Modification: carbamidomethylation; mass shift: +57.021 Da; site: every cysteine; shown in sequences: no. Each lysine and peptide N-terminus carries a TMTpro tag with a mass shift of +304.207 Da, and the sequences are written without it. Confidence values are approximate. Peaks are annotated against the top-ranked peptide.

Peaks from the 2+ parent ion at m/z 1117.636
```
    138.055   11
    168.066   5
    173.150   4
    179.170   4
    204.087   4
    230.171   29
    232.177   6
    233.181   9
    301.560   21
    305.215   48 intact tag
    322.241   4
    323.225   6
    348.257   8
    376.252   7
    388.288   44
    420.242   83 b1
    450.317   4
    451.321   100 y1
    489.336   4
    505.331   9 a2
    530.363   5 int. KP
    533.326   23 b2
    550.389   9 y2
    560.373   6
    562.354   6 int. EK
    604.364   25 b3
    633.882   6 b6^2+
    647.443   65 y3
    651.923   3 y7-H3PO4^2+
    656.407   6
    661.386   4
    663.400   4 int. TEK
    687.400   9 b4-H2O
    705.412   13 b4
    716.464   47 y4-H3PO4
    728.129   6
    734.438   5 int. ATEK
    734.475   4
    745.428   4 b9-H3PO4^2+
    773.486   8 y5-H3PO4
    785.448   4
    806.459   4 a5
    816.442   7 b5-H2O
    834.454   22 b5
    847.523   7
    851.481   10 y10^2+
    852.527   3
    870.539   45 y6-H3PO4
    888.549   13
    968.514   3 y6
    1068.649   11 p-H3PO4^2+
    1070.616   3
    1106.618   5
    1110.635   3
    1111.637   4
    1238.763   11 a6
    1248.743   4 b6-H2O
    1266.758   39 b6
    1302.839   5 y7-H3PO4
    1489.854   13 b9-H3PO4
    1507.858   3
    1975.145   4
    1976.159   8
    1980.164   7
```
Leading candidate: DIATEKPGS[Phospho]PVK (99%)
Chemical formula: C78[13C]21H168N17[15N]6O31P; Theoretical neutral mass: 2233.2541 Da; Intensity explained: 72%; Backbone bonds with an ion: 9 of 11; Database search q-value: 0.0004; Organism: Mus musculus; Precursor neutral mass: 2233.257 Da

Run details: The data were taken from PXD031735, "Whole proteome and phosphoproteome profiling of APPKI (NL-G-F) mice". Sampled organism(s): Mus musculus. Recorded for this sample: material: brain. Digestion was done with trypsin. Recorded with HCD fragmentation (instrument: Q Exactive HF).